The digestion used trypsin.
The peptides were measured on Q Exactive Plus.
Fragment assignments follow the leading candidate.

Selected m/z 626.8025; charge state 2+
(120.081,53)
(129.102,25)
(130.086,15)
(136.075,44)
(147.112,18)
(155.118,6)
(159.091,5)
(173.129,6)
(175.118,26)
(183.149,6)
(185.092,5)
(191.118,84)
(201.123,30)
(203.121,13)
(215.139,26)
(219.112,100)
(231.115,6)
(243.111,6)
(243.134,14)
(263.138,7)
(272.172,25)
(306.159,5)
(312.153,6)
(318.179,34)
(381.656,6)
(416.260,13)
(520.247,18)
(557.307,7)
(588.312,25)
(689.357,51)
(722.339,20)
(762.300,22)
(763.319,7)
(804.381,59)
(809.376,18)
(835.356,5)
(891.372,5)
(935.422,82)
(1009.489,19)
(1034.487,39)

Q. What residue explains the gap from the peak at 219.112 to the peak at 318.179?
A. The match is valine (V): gap 99.067, residue mass 99.068.

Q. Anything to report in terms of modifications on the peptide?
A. None.

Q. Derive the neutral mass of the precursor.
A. Mass (neutral) 1251.590 Da, computed as (m/z − 1.00728) × 2.

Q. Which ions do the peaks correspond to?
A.
175.118,y1 +R
416.260,y3 +LQ
588.312,y5 +GD
689.357,y6 +T
804.381,y7 +D
935.422,y8 +M
1034.487,y9 +V
219.112,b2 +AF
318.179,b3 +V
191.118,a2
203.121,int. VM-28
231.115,int. VM
120.081,imm(F)

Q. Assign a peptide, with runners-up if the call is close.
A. AFVMDTGDLQR (0.99)

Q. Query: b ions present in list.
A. b2 and b3.

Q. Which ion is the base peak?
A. That's b2 at m/z 219.112, in other words the first 2 residues (AF), charge 1+.

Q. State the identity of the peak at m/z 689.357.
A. The peak at m/z 689.357 comes from y6, that is, the last 6 residues (TGDLQR), charge 1+.

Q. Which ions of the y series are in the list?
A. y1, y3, y5, y6, y7, y8 and y9.